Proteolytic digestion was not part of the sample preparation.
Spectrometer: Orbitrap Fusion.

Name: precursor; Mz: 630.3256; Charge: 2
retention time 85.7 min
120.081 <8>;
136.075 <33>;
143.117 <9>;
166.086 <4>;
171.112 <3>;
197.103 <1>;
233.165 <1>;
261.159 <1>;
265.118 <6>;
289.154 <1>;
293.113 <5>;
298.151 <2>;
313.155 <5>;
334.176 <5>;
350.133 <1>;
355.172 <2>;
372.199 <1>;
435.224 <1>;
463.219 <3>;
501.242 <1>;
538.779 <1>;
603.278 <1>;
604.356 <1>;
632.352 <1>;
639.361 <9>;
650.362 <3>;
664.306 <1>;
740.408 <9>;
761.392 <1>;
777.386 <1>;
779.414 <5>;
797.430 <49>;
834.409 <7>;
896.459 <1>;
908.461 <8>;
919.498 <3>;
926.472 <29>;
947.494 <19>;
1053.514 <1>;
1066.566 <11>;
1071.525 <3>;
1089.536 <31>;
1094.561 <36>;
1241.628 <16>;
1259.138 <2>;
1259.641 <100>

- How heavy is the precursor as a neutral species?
  1258.637 Da, from (m/z − 1.00728) × 2.

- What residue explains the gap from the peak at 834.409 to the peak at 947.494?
  The observed gap, 113.085, agrees with the residue mass of leucine or isoleucine (L/I), 113.084.

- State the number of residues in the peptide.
  It contains 11 residues.

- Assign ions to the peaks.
  y1 166.09
y2 313.16
y5 639.36
y6 740.41
y7 797.43
y8 926.47
y9 1089.54
b2 171.11
b3 334.18
b4 463.22
b8 834.41
b9 947.49
b10 1094.56
y7-H2O 779.41
y8-H2O 908.46
y9-H2O 1071.53
b6-H2O 603.28
b10-H2O^2 538.78
a2 143.12
a4 435.22
a9 919.50
a10 1066.57
parent 1259.64
internal-LF-CO 233.17
internal-LF 261.16
internal-YE-CO 265.12
internal-YE 293.11
internal-YEG 350.13
internal-GTGR 372.20
immonium F 120.08
immonium Y 136.08

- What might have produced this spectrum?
  GLYEGTGRLFF [very strong, 99%]

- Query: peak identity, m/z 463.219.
  That peak, m/z 463.219, is b4: the first 4 residues (GLYE), charge 1+.

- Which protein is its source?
  DNA (cytosine-5)-methyltransferase 3A (DNMT3A, Q9Y6K1), residues 722 to 732; number of other genes with the same peptide: 1.

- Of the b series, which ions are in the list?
  b2, b3, b4, b8, b9 and b10.